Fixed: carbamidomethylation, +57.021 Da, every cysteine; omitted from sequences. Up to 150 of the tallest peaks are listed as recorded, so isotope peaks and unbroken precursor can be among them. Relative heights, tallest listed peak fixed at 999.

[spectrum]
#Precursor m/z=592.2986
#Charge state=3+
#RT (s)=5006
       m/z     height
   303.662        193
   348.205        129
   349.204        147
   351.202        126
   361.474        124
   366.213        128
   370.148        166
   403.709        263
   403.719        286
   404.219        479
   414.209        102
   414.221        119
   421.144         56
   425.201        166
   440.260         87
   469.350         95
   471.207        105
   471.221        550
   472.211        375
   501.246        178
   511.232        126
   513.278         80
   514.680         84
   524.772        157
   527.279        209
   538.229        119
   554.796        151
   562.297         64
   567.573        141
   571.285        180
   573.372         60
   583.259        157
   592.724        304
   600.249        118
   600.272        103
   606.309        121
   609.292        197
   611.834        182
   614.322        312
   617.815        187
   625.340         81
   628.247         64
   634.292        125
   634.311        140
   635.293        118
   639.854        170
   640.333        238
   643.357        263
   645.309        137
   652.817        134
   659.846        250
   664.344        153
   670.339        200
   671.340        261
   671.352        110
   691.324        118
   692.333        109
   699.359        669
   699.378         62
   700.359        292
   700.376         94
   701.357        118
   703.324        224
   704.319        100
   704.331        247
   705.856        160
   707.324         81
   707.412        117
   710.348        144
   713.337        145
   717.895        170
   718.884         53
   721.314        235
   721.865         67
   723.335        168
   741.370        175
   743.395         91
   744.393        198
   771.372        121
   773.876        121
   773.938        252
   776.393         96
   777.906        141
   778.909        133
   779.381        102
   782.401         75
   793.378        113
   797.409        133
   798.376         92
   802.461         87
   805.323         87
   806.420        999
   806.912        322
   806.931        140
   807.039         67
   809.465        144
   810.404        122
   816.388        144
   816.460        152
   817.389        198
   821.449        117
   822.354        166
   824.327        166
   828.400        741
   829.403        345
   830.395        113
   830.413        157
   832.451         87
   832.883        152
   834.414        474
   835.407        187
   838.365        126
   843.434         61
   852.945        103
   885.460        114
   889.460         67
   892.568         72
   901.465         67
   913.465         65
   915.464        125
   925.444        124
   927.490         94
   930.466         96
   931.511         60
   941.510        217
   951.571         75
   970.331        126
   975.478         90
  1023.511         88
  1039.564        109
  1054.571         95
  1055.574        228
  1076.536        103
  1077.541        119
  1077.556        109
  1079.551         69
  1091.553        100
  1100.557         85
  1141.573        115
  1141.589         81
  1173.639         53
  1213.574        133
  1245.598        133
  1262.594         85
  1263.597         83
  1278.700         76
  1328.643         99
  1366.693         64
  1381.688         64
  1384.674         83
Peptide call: YGLYHSLLEWFHPL
Posterior probability: 0.99
Calculated mass: 1773.8879 Da
Precursor mass error: -7.8 ppm
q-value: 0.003
Protein: Tissue alpha-L-fucosidase (FUCA1, P04066)
Organism: Homo sapiens
Measured neutral mass: 1773.874 Da
Cleavage: one end was not made by the enzyme
Residues the ladder does not order: L3-H5, P13-L14
Annotated peaks:
| m/z | ion |
|---|---|
| 348.205 | y3-18 |
| 366.213 | y3 |
| 501.246 | internal LYHS |
| 513.278 | y4 |
| 562.297 | y9-18^2 |
| 634.292 | b5 |
| 699.359 | y5 |
| 700.359 | y5 isotope |
| 701.357 | y5 2nd isotope |
| 703.324 | b6-18 |
| 773.876 | b12^2 |
| 777.906 | y12^2 |
| 797.409 | y13-18^2 |
| 806.420 | y13^2 |
| 828.400 | y6 |
| 829.403 | y6 isotope |
| 830.413 | y6 2nd isotope |
| 834.414 | b7 |
| 1054.571 | y8 |
| 1076.536 | b9 |
| 1077.541 | b9 isotope |
| 1141.589 | y9 |

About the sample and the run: This sample is of Homo sapiens origin. Recorded for this sample: material: esophagogastric junction tissue. The proteins were cleaved with trypsin. Analysis was carried out on autoflex.